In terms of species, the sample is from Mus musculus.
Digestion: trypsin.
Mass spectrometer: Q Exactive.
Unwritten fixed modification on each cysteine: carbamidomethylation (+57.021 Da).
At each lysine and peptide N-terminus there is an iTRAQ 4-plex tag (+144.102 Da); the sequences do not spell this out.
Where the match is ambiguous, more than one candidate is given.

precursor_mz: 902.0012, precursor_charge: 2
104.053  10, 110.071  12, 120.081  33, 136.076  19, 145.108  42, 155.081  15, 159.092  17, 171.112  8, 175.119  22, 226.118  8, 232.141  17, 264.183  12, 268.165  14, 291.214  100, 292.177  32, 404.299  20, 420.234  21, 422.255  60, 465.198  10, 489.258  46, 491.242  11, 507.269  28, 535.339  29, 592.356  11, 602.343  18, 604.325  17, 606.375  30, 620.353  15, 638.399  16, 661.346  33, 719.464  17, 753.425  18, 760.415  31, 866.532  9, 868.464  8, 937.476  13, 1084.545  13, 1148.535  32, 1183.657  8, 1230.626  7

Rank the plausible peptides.
FQSISTEFLALMK, probability 99%

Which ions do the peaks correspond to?
ion	m/z
Imm-M	104.053
Imm-F	120.081
cleaved tag	145.108
a1	264.183
y1	291.214
b1	292.177
b2	420.234
y2	422.255
int STEF	465.198
b3-H2O	489.258
b3	507.269
y3	535.339
a4	592.356
b4-H2O	602.343
y4	606.375
b4	620.353
y5	719.464
y6	866.532
b7	937.476
b8	1084.545
y9	1183.657

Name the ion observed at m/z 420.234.
Peak m/z 420.234 -> b2: the first 2 residues (FQ), charge 1+.

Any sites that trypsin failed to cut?
It has none.